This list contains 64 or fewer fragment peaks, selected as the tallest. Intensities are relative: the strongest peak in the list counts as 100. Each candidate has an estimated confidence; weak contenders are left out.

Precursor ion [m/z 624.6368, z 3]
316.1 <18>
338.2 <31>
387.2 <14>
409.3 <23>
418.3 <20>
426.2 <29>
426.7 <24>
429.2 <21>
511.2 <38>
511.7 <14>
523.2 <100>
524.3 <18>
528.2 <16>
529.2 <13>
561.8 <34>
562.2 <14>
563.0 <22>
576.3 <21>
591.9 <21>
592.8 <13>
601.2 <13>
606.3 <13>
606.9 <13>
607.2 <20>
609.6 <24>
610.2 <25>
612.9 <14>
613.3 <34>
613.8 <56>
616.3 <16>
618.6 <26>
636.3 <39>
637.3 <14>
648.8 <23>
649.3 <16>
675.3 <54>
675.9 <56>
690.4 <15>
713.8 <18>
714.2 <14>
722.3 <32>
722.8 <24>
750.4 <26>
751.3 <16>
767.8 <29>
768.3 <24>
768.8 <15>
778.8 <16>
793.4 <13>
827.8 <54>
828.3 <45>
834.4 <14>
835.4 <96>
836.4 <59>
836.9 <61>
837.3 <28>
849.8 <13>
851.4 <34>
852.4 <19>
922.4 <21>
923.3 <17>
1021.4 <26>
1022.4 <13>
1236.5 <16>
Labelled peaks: b3+ 316.1, y2+ 338.2, y3+ 409.3, y7++ 426.2, b4+ 429.2, b9++ 511.2, y4+ 523.2, y4+ iso1 524.3, b10++ 561.8, b5+ 576.3, y10++ 591.9, y5+ 636.3, y5+ iso1 637.3, y11++ 648.8, b12++ 675.3, b6+ 690.4, y12++ 722.3, y6+ 750.4, y6+ iso1 751.3, b14++ 767.8, y13++ 778.8, b7+ 793.4, y7+ 851.4, y7+ iso1 852.4, b8+ 922.4, b9+ 1021.4, b9+ iso1 1022.4, b11+ 1236.5
Candidate: SLDLFNCEVTNLNAYR
P(correct): 99%
Mods: none
Formula: C81H126N22O27S
Theoretical neutral mass: 1870.8883 Da
Explained intensity: 44%
Backbone bonds with an ion: 12 of 15
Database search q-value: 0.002
Taxon: Mus musculus
Stretches of unproven order: S1-D3, Y15-R16

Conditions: The sample originates from Mus musculus. The sample: material: retina. Enzymatic digestion was performed using trypsin. Instrument: Orbitrap Eclipse, CID. Low-resolution MS/MS; allow 0.5 m/z on fragment masses.